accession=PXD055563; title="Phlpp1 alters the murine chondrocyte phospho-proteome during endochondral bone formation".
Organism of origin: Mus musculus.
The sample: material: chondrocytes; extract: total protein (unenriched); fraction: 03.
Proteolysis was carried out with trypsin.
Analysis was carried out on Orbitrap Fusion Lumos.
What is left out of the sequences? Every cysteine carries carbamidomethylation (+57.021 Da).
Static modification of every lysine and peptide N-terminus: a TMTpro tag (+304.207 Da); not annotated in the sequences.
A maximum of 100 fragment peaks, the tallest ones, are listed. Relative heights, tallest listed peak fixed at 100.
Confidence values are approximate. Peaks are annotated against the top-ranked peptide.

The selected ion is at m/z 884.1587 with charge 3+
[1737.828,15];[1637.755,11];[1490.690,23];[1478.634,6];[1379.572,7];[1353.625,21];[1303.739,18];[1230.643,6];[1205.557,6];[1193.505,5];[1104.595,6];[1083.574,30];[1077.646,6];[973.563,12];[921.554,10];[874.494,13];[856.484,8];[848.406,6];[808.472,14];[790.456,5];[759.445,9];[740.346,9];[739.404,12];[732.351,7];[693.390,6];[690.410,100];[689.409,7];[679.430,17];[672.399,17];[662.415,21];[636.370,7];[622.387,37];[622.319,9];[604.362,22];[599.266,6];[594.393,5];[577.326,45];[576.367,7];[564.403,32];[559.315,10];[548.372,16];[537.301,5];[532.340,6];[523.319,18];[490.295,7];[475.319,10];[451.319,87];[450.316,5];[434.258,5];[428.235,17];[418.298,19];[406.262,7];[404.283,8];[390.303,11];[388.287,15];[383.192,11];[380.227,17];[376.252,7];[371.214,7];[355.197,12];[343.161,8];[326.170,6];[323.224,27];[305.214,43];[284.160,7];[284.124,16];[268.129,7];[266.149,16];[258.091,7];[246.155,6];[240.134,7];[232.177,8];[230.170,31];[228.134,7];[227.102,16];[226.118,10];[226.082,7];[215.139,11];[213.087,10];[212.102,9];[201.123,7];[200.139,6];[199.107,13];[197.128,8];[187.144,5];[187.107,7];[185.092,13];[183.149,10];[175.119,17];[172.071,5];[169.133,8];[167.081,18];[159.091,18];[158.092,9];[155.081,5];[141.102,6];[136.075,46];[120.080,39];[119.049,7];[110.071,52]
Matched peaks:
* 266.149 = PSV-H2O internal
* 284.124 = PEG internal
* 284.160 = PSV internal
* 305.214 = whole tag
* 326.170 = VPE internal
* 383.192 = VPEG internal
* 451.319 = y1
* 490.295 = b2
* 559.315 = b3-H2O
* 564.403 = y2
* 577.326 = b3
* 662.415 = a4
* 672.399 = b4-H2O
* 679.430 = y3
* 690.410 = b4
* 693.390 = y10-NH3 2+
* 790.456 = y4-H2O
* 808.472 = y4
* 856.484 = b6-H2O
* 874.494 = b6
* 921.554 = y5
* 973.563 = b7
* 1077.646 = y7
* 1104.595 = b8
* 1230.643 = b10-H2O
* 1303.739 = y9
Assignment: GQSLPSVMGSVPEGVLEDIK (0.99)
PTMs: only the fixed ones | Formula: C104[13C]14H198N24[15N]4O37S | Monoisotopic mass: 2649.4544 Da | Intensity explained: 37% | Backbone bonds with an ion: 13 of 19 | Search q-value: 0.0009 | Protein match: Actin-related protein 10 (Actr10, Q9QZB7) | Location: 192-211